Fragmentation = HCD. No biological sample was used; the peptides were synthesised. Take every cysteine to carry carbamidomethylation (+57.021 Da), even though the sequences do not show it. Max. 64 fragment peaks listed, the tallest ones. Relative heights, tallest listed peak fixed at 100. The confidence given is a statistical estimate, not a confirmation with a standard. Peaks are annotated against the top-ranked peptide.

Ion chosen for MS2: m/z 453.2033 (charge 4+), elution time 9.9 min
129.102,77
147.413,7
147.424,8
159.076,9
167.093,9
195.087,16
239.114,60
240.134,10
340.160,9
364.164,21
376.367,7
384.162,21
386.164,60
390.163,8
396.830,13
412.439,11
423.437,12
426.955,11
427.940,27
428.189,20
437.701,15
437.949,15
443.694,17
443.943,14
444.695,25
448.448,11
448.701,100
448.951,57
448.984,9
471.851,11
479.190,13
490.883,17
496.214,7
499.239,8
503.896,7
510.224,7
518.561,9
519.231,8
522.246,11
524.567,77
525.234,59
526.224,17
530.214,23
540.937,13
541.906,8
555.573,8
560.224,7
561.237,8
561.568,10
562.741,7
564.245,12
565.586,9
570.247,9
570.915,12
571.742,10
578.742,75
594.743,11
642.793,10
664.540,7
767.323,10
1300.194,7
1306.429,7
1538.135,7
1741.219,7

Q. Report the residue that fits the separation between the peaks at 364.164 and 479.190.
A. Gap of 115.026 observed, consistent with residue mass 115.027 for aspartate (D).

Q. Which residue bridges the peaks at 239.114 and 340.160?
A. Subtraction gives 101.046, which matches the residue mass of threonine (T) (101.048).

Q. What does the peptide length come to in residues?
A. Residues: 15.

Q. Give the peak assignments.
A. 364.164 = y(3) +CGK, 479.190 = y(4) +D, 767.323 = y(6) +CK, 384.162 = y(6)++, 530.214 = y(8)++ +YE, 578.742 = y(9)++ +P, 386.164 = y(9)+++, 642.793 = y(10)++ +K, 490.883 = y(12)+++ +GE, 524.567 = y(13)+++ +T, 570.247 = y(14)+++ +H, 427.940 = y(14)++++, 239.114 = b(2) +TH, 340.160 = b(3) +T, 526.224 = b(5) +GE, 522.246 = b(9)++, 129.102 = y(1)-H2O, 448.701 = parent-H2O++++, 448.951 = parent-NH3++++, 159.076 = int. TG, 390.163 = int. PYE, 428.189 = y(14)++++ iso1

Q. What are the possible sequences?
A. {"THTGEKPYECKDCGK": "99%"}